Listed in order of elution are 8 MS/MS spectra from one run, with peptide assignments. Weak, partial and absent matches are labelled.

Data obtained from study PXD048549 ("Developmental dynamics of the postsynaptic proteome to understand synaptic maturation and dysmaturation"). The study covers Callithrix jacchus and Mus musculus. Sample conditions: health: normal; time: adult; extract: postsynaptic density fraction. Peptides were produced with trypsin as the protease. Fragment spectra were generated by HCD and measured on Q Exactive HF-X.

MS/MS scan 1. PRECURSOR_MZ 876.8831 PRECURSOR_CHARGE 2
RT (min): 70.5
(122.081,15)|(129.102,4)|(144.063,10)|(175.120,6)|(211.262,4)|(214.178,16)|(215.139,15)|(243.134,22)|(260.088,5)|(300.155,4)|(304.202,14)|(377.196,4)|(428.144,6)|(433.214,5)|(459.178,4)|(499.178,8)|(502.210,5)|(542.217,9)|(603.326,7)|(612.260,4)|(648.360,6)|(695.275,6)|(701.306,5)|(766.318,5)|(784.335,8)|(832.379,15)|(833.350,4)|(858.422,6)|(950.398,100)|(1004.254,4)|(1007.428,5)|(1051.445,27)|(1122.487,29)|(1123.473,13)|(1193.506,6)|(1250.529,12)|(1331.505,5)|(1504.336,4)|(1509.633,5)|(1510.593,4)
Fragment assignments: {"175.120": "y1 +R", "433.214": "y5", "695.275": "y7 +TC[Carboxymethyl]", "766.318": "y8 +A", "950.398": "y10 +PS", "1051.445": "y11 +T", "1122.487": "y12 +A", "1193.506": "y13 +A", "1250.529": "y14 +G", "1509.633": "y17 +GSN[Deamidated]", "243.134": "b2 +IE", "300.155": "b3 +G", "502.210": "b5 +SN[Deamidated]", "701.306": "b8 +GAA", "542.217": "b6-NH3", "612.260": "b7-H2O", "784.335": "b9-H2O", "215.139": "a2", "260.088": "GSN[Deamidated] internal"}
Proposed peptide: IEGSN[Deamidated]GAATPSATC[Carboxymethyl]GSGGR as its M+1 isotope (0.90)
PTMs: deamidation on N5 and carboxymethylation on C14
Molecular formula: C67H110N22O31S
Monoisotopic mass: 1750.7428 Da

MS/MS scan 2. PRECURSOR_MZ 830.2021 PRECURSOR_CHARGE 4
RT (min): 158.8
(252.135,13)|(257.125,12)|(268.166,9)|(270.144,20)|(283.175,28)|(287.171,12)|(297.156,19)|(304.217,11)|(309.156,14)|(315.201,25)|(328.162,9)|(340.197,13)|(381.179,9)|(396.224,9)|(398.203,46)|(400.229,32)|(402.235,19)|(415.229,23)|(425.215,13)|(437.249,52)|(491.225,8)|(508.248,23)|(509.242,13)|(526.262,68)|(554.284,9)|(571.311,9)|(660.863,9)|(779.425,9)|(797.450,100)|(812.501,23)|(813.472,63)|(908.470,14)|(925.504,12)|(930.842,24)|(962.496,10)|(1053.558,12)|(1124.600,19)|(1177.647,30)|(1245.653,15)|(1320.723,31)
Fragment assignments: {"315.201": "y3 +PAK", "402.235": "y4 +S", "797.450": "y8", "925.504": "y9 +Q", "1053.558": "y10 +Q", "1124.600": "y11 +A", "1320.723": "y13 +PV", "660.863": "y13++", "1177.647": "y23++", "930.842": "y28+++", "270.144": "b3 +TPA", "398.203": "b4 +Q", "526.262": "b5 +Q", "962.496": "b10", "908.470": "y9-NH3", "554.284": "y11-NH3++", "252.135": "b3-H2O", "381.179": "b4-NH3", "508.248": "b5-H2O", "509.242": "b5-NH3", "257.125": "QQ internal", "268.166": "PVA internal", "283.175": "PGK internal", "297.156": "PAQ internal", "309.156": "PGPG internal", "328.162": "AQQ internal", "340.197": "GPGK internal", "396.224": "PVAQ internal", "425.215": "PAQQ internal", "437.249": "PGPGK internal"}
Proposed peptide: TPAQQPGPGKPPTQQVGTPKPVAQQPGLQSPAK as its M+2 isotope (0.90)
PTMs: none
Molecular formula: C146H239N43O45
Monoisotopic mass: 3314.7735 Da
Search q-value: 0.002

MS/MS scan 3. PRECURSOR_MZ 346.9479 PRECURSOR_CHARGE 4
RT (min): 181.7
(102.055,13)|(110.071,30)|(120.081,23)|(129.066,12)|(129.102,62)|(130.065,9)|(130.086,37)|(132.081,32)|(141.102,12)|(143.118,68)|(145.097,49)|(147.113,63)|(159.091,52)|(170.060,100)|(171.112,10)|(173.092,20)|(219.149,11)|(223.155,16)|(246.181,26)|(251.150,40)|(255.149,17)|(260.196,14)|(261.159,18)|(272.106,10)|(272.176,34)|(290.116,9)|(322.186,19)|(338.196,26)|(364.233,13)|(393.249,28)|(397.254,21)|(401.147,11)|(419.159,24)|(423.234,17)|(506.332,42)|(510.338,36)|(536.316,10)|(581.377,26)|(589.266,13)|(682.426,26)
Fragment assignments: {"147.113": "y1 +K", "260.196": "y2 +I", "397.254": "y3 +H", "510.338": "y4 +L", "581.377": "y5 +A", "682.426": "y6 +T", "290.116": "b2 +C[Carboxymethyl]K", "419.159": "b3 +E", "589.266": "b5 +LG", "129.102": "y1-H2O", "130.086": "y1-NH3", "272.106": "b2-H2O", "401.147": "b3-H2O", "322.186": "ALH internal", "364.233": "LHI internal", "423.234": "TALH internal", "102.055": "immonium E", "110.071": "immonium H"}
Proposed peptide: C[Carboxymethyl]KELGITALHIK as its M+1 isotope (0.99)
PTMs: carboxymethylation on C1
Molecular formula: C61H106N16O18S
Monoisotopic mass: 1382.7592 Da
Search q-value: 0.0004

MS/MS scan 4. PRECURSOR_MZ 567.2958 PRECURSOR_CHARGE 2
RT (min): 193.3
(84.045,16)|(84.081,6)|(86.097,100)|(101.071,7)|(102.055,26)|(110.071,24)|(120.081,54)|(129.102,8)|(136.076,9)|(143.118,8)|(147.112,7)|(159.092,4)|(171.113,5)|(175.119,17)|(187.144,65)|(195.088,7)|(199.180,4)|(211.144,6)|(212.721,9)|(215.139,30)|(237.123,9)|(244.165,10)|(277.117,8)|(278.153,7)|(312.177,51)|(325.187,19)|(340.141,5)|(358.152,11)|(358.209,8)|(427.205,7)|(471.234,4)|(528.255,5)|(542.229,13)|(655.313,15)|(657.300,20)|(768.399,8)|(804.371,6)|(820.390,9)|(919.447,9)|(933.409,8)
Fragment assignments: {"147.112": "y1 +K", "278.153": "y2 +M", "820.390": "y7", "919.447": "y8 +V", "215.139": "b2 +TL", "129.102": "y1-H2O", "187.144": "a2", "84.045": "immonium E-H2O", "84.081": "immonium K-NH3", "86.097": "immonium L/I", "102.055": "immonium E"}
Proposed peptide: TLVANLEDMK (0.60)

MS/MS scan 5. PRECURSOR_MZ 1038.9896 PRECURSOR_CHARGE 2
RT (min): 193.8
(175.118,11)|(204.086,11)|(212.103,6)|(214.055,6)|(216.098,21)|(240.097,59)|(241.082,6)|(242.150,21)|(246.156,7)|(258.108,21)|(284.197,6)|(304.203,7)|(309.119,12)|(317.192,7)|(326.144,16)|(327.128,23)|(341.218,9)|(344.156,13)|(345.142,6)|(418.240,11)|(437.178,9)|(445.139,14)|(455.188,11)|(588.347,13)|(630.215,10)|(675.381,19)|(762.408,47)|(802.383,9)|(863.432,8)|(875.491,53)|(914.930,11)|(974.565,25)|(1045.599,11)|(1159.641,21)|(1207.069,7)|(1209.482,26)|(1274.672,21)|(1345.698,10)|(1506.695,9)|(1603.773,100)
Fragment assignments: {"175.118": "y1 +R", "246.156": "y2 +A", "317.192": "y3 +A", "418.240": "y4 +T", "588.347": "y6 +GL", "675.381": "y7 +S", "762.408": "y8 +S", "875.491": "y9 +L", "974.565": "y10 +V", "1045.599": "y11 +A", "1159.641": "y12 +N", "1274.672": "y13 +D", "1345.698": "y14 +A", "1506.695": "y15 +C[Carboxymethyl]", "1603.773": "y16 +P", "802.383": "y16++", "258.108": "b2 +EQ", "345.142": "b3 +S", "240.097": "b2-H2O", "241.082": "b2-NH3", "327.128": "b3-H2O", "455.188": "b4-H2O", "216.098": "QS internal", "284.197": "AVL internal", "326.144": "QSQ-H2O internal", "344.156": "QSQ internal", "445.139": "PC[Carboxymethyl]AD internal", "630.215": "PC[Carboxymethyl]ADNA internal"}
Proposed peptide: EQSQPC[Carboxymethyl]ADNAVLSSGLTAAR as its M+1 isotope (0.99)
PTMs: carboxymethylation on C6
Molecular formula: C83H138N26O34S
Monoisotopic mass: 2074.9589 Da
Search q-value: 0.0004

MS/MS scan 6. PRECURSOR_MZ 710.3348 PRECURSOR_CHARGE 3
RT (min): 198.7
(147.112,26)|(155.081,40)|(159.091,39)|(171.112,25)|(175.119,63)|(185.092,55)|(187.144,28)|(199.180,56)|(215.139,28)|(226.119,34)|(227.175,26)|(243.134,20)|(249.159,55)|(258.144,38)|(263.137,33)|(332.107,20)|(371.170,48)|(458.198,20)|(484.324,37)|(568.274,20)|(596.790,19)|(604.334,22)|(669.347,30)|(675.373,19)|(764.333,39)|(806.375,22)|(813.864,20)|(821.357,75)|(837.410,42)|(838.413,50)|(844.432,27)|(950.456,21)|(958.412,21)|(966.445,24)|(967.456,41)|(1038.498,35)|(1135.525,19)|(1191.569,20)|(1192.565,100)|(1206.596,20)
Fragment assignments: {"175.119": "y1 +R", "171.112": "b2 +GL"}
Proposed peptide: GLGGRGC[Carboxymethyl]GGGEVHFGPSRGSAR (0.15); or SEDAVLEN[Deamidated]GTDVHVMDLQR (0.15)

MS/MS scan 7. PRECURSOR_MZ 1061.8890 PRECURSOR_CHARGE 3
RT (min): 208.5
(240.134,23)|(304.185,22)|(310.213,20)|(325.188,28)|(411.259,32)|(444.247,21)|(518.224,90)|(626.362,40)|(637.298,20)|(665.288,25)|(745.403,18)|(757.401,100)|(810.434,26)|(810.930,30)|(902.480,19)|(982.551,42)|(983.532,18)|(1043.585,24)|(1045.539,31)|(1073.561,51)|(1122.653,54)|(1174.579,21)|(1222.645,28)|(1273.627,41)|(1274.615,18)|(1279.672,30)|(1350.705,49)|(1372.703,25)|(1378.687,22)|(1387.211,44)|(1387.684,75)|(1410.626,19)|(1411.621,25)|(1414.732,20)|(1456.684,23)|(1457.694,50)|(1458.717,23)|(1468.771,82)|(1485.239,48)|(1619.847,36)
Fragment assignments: {"411.259": "y4", "626.362": "b5", "757.401": "b6 +M", "982.551": "b8 +PK", "1279.672": "b11 +PAE", "1350.705": "b12 +A", "1619.847": "b15 +PTA", "810.434": "b15++", "902.480": "b17++ +PS", "1387.211": "b26++", "1485.239": "b28++ +PV", "1378.687": "b26-NH3++", "810.930": "b15++ 13C"}
Proposed peptide: RVEIQMPKPAEAPTAPSPAQTLENSEPVPV (0.90)
PTMs: none
Molecular formula: C139H227N37O46S
Monoisotopic mass: 3182.6282 Da
Precursor mass error: +5.3 ppm
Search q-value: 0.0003
Termini: one end was not made by the enzyme

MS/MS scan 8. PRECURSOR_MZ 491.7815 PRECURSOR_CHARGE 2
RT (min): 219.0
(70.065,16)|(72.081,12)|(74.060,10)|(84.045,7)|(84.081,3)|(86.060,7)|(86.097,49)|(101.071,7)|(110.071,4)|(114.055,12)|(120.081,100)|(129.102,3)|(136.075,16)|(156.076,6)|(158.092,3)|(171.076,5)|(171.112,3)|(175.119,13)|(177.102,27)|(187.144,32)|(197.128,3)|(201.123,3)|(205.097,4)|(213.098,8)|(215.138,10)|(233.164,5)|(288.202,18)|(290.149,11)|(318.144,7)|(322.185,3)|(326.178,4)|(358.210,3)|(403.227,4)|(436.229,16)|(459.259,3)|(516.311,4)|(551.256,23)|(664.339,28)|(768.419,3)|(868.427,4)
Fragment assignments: {"156.076": "y1 +H", "213.098": "y2 +G", "326.178": "y3 +L", "768.419": "y7", "215.138": "b2 +TL", "197.128": "b2-H2O", "74.060": "a1", "187.144": "a2", "86.097": "immonium L/I", "110.071": "immonium H"}
Proposed peptide: TLLDTLLGH (0.55)